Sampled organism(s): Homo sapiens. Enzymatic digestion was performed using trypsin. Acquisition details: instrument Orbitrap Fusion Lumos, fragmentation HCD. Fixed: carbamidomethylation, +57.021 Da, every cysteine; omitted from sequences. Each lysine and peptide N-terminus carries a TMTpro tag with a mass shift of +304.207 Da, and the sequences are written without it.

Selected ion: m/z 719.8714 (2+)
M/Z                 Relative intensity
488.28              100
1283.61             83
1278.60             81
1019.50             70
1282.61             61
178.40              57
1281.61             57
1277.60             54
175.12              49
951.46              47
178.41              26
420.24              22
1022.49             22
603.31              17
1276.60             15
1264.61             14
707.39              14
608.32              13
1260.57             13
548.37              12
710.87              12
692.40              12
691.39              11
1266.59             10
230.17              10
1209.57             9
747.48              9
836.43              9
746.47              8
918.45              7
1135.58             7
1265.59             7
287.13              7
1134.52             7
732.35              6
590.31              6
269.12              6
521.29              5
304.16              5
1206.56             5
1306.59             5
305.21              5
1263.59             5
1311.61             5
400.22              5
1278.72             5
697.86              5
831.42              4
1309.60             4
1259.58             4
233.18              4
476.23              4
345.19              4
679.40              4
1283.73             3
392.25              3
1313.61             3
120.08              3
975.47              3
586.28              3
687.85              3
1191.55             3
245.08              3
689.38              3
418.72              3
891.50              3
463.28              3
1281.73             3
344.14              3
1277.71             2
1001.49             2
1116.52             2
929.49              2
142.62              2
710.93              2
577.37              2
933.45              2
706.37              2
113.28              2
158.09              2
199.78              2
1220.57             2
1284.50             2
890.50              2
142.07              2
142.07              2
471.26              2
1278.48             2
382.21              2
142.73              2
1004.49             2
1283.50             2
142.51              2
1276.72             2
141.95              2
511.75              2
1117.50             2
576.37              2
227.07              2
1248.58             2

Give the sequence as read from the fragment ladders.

Neutral precursor mass: 1437.728 Da, from m/z 719.8714 at charge 2+.

For the y series, read from the C-terminus and start from water plus a proton (19.018):
y1 175.12: +156.10 = R
y2 304.16: +129.04 = E
y4 488.28: +184.12 = possibly A + L/I (order not shown)
y5 603.31: +115.03 = D
y6 732.35: +129.04 = E
y7 831.42: +99.07 = V
y8 918.45: +87.03 = S
y9 1019.50: +101.05 = T
Between the last y ion and the whole peptide (MH+): 419.24 = D with the terminal +304.21

b ladder, read from the N-terminal end, beginning with a proton (1.007):
b1 420.24: +419.23 = D with the terminal +304.21
b2 521.29: +101.05 = T
b3 608.32: +87.03 = S
b4 707.39: +99.07 = V
b5 836.43: +129.04 = E
b6 951.46: +115.03 = D
b7 1022.49: +71.03 = A
b8 1135.58: +113.09 = L/I
From the last b ion up to MH+ less water: 285.14 = possibly E + R, or V + W (order not shown)

Peptide match DTSVEDALER; calc. mass 1437.727 Da. These steps cannot tell L from I.

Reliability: almost certain
Explained peaks:
488.28: y4
1019.50: y9
175.12: y1
951.46: b6
420.24: b1
1022.49: b7
603.31: y5
707.39: b4
608.32: b3
710.87: prec-H2O^2+
836.43: b5
918.45: y8
1135.58: b8
287.13: y2-NH3
732.35: y6
590.31: b3-H2O
521.29: b2
304.16: y2
305.21: tag ion
400.22: y3-NH3
831.42: y7
679.40: a4
392.25: a1
586.28: y5-NH3
245.08: int(ED)
689.38: b4-H2O
344.14: int(VED)
1001.49: y9-H2O
933.45: b6-H2O
158.09: y1-NH3
471.26: y4-NH3
1004.49: b7-H2O
227.07: int(ED-H2O)